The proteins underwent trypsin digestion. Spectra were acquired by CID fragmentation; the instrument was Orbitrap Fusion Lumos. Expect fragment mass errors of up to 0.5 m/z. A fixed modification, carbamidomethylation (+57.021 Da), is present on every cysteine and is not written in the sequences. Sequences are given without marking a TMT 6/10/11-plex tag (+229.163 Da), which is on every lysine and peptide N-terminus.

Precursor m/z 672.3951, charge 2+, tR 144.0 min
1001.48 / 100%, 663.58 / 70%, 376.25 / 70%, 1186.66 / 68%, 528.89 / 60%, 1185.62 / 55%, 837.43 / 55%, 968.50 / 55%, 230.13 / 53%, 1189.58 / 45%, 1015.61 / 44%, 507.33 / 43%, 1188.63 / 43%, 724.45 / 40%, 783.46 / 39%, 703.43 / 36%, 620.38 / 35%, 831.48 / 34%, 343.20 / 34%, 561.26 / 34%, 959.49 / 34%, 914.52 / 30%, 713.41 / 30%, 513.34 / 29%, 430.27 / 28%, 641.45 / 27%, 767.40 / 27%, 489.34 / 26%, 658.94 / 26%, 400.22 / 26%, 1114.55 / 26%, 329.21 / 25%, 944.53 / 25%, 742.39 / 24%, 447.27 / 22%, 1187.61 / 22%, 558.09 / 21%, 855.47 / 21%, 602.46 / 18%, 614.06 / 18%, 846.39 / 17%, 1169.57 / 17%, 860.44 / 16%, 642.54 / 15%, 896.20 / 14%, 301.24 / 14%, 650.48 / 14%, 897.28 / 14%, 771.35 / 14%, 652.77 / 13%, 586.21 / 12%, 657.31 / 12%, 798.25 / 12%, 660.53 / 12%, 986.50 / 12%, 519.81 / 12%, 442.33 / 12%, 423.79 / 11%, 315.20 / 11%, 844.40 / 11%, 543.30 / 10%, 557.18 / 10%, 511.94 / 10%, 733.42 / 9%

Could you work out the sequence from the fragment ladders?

Precursor (2+) at m/z 672.3951: neutral mass 1342.776 Da.

y series, C-terminal residue first, counted from water plus a proton (19.018):
y1 376.25: +357.23 = K(+229.16)
y2 507.33: +131.08 = M
y3 620.38: +113.05 = L/I
y4 783.46: +163.08 = Y
y5 914.52: +131.06 = M
y6 1001.48: +86.96 = S
From the last y ion up to MH+: 342.30 = L/I with the terminal +229.16

Reading from the N-terminal end, the b series starts at a proton (1.007):
b1 343.20: +342.19 = L/I with the terminal +229.16
b2 430.27: +87.07 = S
b3 561.26: +130.99 = M
b4 724.45: +163.19 = Y
b5 837.43: +112.98 = L/I
b6 968.50: +131.07 = M
Spacing between the final b ion and MH+ minus water: 357.27 = K(+229.16)

The matching peptide is LSMYLMK; 1342.776 Da is its calculated mass. Note that the steps do not separate L from I.

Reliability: 0.99
Interpreted peaks:
376.25,y1
507.33,y2
620.38,y3
783.46,y4
914.52,y5
1001.48,y6
343.20,b1
430.27,b2
561.26,b3
724.45,b4
837.43,b5
968.50,b6
489.34,y2-H2O
602.46,y3-H2O
543.30,b3-H2O
315.20,a1
663.58,prec-H2O^2+